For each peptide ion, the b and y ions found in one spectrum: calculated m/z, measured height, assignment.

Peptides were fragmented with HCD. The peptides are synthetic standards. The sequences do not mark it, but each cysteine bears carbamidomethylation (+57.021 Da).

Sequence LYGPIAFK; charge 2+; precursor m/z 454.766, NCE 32
147.113 55 y1
277.155 24 b2
288.181 7 y5++
294.181 57 y2
365.218 34 y3
575.355 21 y5
632.377 100 y6
795.440 49 y7

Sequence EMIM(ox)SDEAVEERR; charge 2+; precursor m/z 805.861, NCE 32
175.119 85 y1
261.090 55 b2
331.220 36 y2
374.174 21 b3
380.209 20 y6++
444.730 100 y7++
460.263 18 y3
545.760 24 y9++
759.411 27 y6
888.453 29 y7

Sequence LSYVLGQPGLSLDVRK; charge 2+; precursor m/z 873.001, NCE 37
147.113 7 y1
201.123 13 b2
303.214 7 y2
364.187 33 b3
402.282 78 y3
463.255 19 b4
492.795 4 y9++
517.309 4 y4
717.425 10 y6
830.509 4 y7
887.531 6 y8
984.584 100 y9
1112.642 7 y10
1169.664 50 y11
1282.748 31 y12
1381.816 5 y13

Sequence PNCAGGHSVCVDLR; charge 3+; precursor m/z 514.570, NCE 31
175.119 64 y1
212.103 26 b2
288.203 100 y2
347.640 18 b7++
372.134 7 b3
391.156 15 b8++
403.230 8 y3
493.248 6 y8++
550.269 13 y10++
585.788 18 y11++
627.753 18 b12++
662.329 34 y5
665.803 29 y12++
722.825 46 y13++
761.397 19 y6
848.429 21 y7